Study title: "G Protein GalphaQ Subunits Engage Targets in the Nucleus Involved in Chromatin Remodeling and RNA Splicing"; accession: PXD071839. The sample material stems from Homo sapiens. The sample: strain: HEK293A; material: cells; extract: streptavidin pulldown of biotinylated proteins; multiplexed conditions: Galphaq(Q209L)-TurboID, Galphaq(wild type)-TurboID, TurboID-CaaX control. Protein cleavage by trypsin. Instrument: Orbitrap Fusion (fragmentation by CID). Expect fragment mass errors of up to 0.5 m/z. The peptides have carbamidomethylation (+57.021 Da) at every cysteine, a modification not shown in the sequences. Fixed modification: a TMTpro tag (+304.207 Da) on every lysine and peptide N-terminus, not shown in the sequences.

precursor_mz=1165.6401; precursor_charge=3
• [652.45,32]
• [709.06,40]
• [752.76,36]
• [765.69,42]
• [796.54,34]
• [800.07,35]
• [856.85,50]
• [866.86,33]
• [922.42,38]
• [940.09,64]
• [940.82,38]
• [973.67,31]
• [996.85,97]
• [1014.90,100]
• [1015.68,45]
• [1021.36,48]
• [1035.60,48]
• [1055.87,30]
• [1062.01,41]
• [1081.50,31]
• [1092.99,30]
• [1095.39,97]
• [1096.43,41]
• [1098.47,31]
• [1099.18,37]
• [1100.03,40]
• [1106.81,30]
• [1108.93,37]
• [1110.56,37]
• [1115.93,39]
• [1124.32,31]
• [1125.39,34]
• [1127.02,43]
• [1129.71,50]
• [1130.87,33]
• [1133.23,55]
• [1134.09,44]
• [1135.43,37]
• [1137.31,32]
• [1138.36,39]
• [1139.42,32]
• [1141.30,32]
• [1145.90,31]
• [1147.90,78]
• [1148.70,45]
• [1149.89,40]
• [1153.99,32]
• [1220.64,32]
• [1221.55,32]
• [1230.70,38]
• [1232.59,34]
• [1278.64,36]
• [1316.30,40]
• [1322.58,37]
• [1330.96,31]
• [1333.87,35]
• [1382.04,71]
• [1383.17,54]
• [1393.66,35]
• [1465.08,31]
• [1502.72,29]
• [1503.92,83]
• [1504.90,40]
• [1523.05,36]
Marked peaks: b7++ 709.06; b8++ 765.69; y13++ 940.09; y5 1035.60; y6 1106.81; b15++ 1138.36; y7 1220.64; b17++ 1230.70; y20++ 1322.58; y8 1333.87; b21++ 1523.05
First choice: KNPLIEIISINTGCLNACTYCK - confident
Elemental formula: C134[13C]21H259N33[15N]6O44S3
Precursor error: +1.9 ppm
Matched intensity: 16%
Bond coverage: 9 of 21
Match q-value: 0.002
Protein: Threonylcarbamoyladenosine tRNA methylthiotransferase (CDKAL1, Q5VV42)
Residues: 201-222
Protein's organism: Homo sapiens
Residues whose order the peaks leave open: K1-N2, P3-I7, I10-C14, C18-C21